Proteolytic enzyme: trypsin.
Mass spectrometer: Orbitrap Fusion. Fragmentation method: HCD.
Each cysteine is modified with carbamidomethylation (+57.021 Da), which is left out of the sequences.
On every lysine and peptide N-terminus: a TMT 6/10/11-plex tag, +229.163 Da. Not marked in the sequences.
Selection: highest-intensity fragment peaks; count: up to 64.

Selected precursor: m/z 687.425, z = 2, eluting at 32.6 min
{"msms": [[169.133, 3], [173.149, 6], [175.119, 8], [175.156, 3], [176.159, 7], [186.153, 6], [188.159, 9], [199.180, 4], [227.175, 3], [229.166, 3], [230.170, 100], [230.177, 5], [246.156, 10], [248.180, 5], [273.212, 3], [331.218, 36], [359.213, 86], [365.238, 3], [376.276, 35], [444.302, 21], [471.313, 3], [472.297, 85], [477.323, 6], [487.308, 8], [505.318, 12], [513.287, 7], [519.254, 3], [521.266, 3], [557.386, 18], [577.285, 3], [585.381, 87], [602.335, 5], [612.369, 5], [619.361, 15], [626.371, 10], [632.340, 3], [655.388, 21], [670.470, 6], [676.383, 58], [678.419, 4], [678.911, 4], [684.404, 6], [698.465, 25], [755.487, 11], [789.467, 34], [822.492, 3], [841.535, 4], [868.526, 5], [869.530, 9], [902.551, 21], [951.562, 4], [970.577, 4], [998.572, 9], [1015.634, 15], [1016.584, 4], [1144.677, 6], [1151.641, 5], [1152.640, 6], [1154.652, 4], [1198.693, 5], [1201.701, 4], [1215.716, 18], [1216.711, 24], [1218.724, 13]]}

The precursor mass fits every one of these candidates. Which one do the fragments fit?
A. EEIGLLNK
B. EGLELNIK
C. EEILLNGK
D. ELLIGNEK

D - ELLIGNEK.

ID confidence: 99%
Matched peaks: internal-LL-CO (199.180), internal-LL (227.175), whole tag (230.170), a1+ (331.218), b1+ (359.213), y1+ (376.276), a2+ (444.302), b2+ (472.297), y2-H2O+ (487.308), y2+ (505.318), a3+ (557.386), b3+ (585.381), y3-NH3+ (602.335), y3+ (619.361), a4+ (670.470), y4+ (676.383), p-H2O++ (678.419), p-NH3++ (678.911), b4+ (698.465), b5+ (755.487), y5+ (789.467), a6+ (841.535), b6+ (869.530), y6+ (902.551), a7+ (970.577), b7+ (998.572), y7+ (1015.634)